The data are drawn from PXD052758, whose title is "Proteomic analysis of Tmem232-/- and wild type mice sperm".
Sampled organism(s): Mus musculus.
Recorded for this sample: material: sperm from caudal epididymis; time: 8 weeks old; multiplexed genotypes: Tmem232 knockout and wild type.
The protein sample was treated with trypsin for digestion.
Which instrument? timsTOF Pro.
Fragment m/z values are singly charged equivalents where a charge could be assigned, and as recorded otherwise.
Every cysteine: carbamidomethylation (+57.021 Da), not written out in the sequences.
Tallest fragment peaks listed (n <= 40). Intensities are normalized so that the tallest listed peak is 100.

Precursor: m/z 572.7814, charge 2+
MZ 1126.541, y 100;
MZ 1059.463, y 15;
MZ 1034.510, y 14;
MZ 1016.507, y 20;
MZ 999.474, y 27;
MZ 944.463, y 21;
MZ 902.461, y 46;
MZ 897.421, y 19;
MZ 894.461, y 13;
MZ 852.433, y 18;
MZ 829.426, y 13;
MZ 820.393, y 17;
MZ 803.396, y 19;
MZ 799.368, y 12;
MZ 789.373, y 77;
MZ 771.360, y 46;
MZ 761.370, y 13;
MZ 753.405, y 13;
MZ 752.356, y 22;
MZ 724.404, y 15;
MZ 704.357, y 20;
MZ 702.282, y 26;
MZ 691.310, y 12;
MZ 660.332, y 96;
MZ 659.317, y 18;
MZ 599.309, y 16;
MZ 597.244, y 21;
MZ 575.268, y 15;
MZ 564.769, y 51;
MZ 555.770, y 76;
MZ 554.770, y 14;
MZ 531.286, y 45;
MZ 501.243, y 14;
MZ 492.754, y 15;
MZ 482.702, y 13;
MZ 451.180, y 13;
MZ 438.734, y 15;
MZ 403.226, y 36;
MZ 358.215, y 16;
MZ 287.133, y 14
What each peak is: 403.226 (y3); 531.286 (y4); 660.332 (y5); 789.373 (y6); 902.461 (y7); 1016.507 (y8); 771.360 (y6-18); 999.474 (y8-17); 597.244 (b5-17)
Likeliest peptide: QNLEEQLDR
P(correct): 99%
Mods: none
Chemical formula: C46H77N15O19
Share of listed intensity explained: 38%
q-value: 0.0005
Source protein: Protein LZIC (Lzic, Q8K3C3)
Position in protein: 14-22